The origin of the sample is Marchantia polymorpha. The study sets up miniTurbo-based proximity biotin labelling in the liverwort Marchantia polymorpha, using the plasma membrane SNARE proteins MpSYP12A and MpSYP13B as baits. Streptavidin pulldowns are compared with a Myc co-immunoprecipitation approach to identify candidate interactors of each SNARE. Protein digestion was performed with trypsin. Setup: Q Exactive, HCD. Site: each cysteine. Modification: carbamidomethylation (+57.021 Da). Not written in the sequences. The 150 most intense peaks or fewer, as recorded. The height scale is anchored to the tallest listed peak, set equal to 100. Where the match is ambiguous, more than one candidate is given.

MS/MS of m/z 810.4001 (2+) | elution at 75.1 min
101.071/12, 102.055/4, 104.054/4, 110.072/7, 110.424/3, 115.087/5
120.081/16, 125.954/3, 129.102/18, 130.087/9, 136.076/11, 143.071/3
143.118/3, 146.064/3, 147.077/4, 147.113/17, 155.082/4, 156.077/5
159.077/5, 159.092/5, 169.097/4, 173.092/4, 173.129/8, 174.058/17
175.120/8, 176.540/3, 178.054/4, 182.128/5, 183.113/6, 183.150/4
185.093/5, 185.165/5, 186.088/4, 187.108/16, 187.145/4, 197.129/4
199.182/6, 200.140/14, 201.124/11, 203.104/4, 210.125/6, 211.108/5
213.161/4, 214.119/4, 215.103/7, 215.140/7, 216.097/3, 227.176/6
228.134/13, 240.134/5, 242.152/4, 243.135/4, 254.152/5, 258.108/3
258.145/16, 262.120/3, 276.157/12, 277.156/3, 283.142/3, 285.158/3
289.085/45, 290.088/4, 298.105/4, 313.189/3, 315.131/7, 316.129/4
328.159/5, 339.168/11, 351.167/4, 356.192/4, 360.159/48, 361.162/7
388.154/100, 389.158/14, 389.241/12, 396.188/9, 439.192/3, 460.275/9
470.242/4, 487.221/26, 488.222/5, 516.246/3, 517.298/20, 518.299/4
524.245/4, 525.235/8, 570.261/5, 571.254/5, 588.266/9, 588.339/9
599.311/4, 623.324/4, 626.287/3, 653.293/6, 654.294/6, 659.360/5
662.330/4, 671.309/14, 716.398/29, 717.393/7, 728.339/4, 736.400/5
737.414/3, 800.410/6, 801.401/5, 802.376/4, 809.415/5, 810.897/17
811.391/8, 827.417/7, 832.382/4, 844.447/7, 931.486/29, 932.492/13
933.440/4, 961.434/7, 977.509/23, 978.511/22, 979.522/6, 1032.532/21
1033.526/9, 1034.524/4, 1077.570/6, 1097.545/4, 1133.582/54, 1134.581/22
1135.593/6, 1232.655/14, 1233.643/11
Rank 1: [Acetyl]-MDVVTTSQGAAGAIEK
Confidence: 0.99
Modified residues: acetylation on the N-terminus
Chemical formula: C67H114N18O26S
Calculated mass: 1618.7872 Da
Mass error: -1.0 ppm
Backbone bonds with an ion: 15 of 15
Protein: MPN domain-containing protein (AXG93_2930s1010, A0A176VQB3)
Location: 1-16
Species: Marchantia polymorpha
Ion assignments:
101.071: Imm-Q
102.055: Imm-E
104.054: Imm-M
129.102: y1-H2O
130.087: y1-NH3
146.064: a1
147.113: y1
173.129: int VT-CO
174.058: b1
183.113: int VT-H2O
185.093: int TT-H2O
186.088: int QG
187.108: int DV-CO
201.124: int VT
203.104: int TT
215.103: int DV
215.140: int IE-CO
216.097: int SQ
242.152: int GAI
243.135: int IE
258.145: y2-H2O
276.157: y2
289.085: b2
290.088: b2 iso1
313.189: int AGAI
328.159: int QGAA
360.159: a3
361.162: a3 iso1
388.154: b3
389.158: b3 iso1
389.241: y3
460.275: y4
487.221: b4
488.222: b4 iso1
517.298: y5
518.299: y5 iso1
570.261: b5-H2O
588.266: b5
588.339: y6
671.309: b6-H2O
716.398: y8
801.401: p-H2O^2+
827.417: y9-NH3
844.447: y9
931.486: y10
932.492: y10 iso1
933.440: a9
961.434: b9
1032.532: y11
1033.526: y11 iso1
1034.524: y11 iso2
1133.582: y12
1134.581: y12 iso1
1135.593: y12 iso2
1232.655: y13